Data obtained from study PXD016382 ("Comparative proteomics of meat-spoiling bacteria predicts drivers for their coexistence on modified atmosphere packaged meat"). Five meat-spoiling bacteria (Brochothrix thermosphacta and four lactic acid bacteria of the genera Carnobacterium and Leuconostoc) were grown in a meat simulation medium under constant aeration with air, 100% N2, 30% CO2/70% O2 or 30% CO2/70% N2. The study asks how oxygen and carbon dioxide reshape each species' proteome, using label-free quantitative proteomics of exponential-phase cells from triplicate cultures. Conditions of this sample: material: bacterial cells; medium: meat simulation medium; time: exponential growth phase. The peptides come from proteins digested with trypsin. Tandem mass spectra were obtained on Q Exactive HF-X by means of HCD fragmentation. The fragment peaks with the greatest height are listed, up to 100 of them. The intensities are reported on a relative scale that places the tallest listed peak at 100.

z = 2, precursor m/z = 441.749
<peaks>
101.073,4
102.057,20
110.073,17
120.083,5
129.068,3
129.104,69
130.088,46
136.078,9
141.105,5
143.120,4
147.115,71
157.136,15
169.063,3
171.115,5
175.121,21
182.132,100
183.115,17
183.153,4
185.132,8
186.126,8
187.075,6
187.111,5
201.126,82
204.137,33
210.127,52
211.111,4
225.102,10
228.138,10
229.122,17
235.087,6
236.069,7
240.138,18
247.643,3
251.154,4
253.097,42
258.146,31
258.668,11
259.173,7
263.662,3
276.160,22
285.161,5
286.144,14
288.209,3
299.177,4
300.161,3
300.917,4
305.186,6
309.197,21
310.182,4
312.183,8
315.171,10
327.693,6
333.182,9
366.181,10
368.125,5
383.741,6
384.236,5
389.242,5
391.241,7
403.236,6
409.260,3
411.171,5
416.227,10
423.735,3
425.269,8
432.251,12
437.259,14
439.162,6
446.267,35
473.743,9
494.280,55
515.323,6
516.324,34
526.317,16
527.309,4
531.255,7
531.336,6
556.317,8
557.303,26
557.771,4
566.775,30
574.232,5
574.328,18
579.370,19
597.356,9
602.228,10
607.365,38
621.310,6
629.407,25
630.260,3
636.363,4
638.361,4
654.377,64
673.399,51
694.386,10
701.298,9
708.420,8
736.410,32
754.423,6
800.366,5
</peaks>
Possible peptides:
#1 DLGATIHR	99%
Calculated monoisotopic mass: 881.4719 Da
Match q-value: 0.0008
Species: Brochothrix thermosphacta
Peak annotations:
| m/z | ion |
|---|---|
| 110.073 | imm. H |
| 175.121 | y1+ |
| 201.126 | a2+ |
| 211.111 | b2-H2O+ |
| 229.122 | b2+ |
| 258.146 | a3+ |
| 263.662 | y4++ |
| 286.144 | b3+ |
| 312.183 | y2+ |
| 327.693 | y6++ |
| 384.236 | y7++ |
| 425.269 | y3+ |
| 526.317 | y4+ |
| 597.356 | y5+ |
| 636.363 | y6-H2O+ |
| 654.377 | y6+ |
Probable second peptide in the scan: DHLIVER, charge 2, m/z 441.25; its peaks: b2+ 253.097, b3+ 366.181, y3+ 403.236, y4+ 516.324, y5+ 629.407